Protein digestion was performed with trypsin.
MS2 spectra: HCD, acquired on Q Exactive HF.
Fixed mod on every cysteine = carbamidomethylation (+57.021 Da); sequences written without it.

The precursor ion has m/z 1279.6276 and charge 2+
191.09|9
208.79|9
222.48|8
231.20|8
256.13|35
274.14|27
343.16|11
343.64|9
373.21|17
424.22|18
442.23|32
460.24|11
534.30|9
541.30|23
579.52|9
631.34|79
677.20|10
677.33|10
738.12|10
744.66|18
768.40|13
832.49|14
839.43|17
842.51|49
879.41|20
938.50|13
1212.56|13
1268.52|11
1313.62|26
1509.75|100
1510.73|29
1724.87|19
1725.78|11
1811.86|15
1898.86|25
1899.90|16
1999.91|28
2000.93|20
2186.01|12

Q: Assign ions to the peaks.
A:
m/z 256.13: b3-H2O
m/z 274.14: b3
m/z 373.21: b4
m/z 442.23: b5-H2O
m/z 460.24: b5
m/z 534.30: y5
m/z 541.30: b6-H2O
m/z 631.34: y6
m/z 768.40: y7
m/z 839.43: y8
m/z 938.50: y9
m/z 1212.56: y11
m/z 1313.62: y12
m/z 1509.75: y14
m/z 1724.87: y16
m/z 1811.86: y17
m/z 2186.01: y21

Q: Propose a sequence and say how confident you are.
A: SSVVSVTSSSQPVTCNVAHPATNTK 99%

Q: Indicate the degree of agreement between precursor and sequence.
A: The m/z should be 1279.6294 in theory, so the error is -1.4 ppm.

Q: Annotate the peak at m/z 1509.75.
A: mz=1509.75; ion=y14; description=the last 14 residues (PVTCNVAHPATNTK), charge 1+